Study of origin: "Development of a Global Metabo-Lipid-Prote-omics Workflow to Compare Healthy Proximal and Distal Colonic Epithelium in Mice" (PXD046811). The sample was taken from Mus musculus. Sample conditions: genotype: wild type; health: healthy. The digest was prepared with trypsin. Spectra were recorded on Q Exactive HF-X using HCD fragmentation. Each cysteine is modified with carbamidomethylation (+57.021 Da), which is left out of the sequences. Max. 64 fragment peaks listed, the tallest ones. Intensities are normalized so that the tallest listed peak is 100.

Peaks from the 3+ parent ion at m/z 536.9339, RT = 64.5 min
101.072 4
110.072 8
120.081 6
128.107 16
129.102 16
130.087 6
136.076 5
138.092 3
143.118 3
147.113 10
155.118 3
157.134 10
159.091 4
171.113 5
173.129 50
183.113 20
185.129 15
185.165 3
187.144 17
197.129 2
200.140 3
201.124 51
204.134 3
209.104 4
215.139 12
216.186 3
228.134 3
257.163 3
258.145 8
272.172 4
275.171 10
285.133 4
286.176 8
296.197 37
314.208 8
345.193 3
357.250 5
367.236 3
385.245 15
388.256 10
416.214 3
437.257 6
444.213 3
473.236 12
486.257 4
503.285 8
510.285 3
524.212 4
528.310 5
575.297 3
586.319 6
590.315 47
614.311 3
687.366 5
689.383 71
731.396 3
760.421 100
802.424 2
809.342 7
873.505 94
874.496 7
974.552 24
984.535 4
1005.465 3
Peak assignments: y1 147.113 | y2 204.134 | y4 416.214 | y5 473.236 | y6 586.319 | y7 687.366 | b2 209.104 | b5 524.212 | b8 809.342 | y1-H2O 129.102 | y1-NH3 130.087 | b10-H2O 1005.465 | immonium H 110.072
Candidate: AHEGEIGDLTLGPDGK
Confidence in the match: 90%
Modified residues: none | Molecular formula: C68H109N19O26 | Calculated monoisotopic mass: 1607.7791 Da | Protein's organism: Mus musculus | Order not fixed by the main ion series: A1-H2, E3-E5, I6-D8, P13-D14